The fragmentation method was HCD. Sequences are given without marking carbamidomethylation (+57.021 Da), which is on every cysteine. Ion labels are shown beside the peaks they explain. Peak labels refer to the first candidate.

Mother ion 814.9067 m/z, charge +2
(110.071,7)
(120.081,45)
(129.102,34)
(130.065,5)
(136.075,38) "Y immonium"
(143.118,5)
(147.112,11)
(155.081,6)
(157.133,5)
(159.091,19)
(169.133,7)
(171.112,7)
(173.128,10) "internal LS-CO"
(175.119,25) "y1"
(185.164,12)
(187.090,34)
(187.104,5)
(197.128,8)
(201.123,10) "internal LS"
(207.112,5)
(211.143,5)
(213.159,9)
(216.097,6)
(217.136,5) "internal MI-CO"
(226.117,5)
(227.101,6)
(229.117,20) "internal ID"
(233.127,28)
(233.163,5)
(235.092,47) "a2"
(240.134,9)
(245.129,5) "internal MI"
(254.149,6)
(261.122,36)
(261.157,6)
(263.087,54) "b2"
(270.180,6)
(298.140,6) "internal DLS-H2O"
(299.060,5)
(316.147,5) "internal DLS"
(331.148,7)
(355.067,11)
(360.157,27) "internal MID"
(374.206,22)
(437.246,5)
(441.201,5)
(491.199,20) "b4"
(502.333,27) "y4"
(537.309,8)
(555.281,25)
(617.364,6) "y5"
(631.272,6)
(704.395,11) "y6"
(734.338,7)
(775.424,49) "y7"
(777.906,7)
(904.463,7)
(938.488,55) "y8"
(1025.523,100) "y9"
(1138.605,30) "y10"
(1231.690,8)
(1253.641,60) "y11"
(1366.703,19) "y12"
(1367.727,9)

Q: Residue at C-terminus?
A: Arginine (R).

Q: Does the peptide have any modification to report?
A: None to report.

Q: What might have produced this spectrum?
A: MMIDLSYASDTLIR [0.99]

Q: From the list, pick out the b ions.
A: b2 and b4.